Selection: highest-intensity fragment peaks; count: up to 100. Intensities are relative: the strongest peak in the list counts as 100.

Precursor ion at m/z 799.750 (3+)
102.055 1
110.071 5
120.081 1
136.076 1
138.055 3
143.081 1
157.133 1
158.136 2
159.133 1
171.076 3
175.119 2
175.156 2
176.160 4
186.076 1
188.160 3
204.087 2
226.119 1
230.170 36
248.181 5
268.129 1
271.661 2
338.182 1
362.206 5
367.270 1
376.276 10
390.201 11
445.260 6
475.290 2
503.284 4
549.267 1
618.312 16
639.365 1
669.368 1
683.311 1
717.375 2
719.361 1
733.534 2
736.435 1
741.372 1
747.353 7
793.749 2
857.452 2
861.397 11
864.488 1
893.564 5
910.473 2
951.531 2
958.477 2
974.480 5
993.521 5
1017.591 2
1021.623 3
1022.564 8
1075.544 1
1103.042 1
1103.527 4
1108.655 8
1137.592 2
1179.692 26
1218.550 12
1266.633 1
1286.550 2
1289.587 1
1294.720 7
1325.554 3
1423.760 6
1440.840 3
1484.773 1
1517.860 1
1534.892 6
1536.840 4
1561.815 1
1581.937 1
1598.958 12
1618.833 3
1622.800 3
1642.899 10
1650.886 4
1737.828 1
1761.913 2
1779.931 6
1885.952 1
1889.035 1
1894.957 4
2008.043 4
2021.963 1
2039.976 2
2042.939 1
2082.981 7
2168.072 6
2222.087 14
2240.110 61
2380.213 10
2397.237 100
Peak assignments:
y1 376.28
y2 733.53
y2++ 367.27
y3 893.56
y4 1021.62
y5 1108.66
y6 1179.69
y7 1294.72
y8 1423.76
y9 1536.84
y10 1650.89
y11 1779.93
y12 1894.96
y13 2008.04
b1 390.20
b2 503.28
b3 618.31
b4 747.35
b5 861.40
b6 974.48
b7 1103.53
b8 1218.55
b9 1289.59
b13 2021.96
y11-H2O 1761.91
a1 362.21
a2 475.29
a4 719.36
precursor-H2O+++ 793.75
precursor 2397.24
immonium E 102.06
whole tag 230.17
Matches:
1) [TMT6plex]-C[Carbamidomethyl]LDENLEDASQC[Carbamidomethyl]K[TMT6plex]K[TMT6plex], 0.99
Modifications: a TMT 6/10/11-plex tag on the N-terminus, carbamidomethylation on C1, carbamidomethylation on C12, a TMT 6/10/11-plex tag on K13 and a TMT 6/10/11-plex tag on K14 | Calculated mass: 2396.2284 Da | Matched intensity: 56% | Bonds covered: 13 of 13 | Source protein: Cytochrome c oxidase assembly factor 6 homolog (COA6, Q5JTJ3) | Position in protein: 68-81 | Organism: Homo sapiens | Precursor neutral mass: 2396.228 Da

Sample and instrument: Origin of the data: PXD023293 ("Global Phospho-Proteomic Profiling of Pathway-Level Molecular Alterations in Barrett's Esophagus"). Source organism: Homo sapiens. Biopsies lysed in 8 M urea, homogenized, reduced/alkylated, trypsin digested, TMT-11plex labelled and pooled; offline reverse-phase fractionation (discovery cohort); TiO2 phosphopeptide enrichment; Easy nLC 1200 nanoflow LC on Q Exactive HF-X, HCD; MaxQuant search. Recorded for this sample: material: esophageal biopsy; multiplexed: Barrett's esophagus, paired adjacent normal and non-Barrett's control biopsies. The proteins underwent trypsin digestion. Spectrometer: Q Exactive HF-X. The software merged each recognised isotope cluster into one peak at charge 1.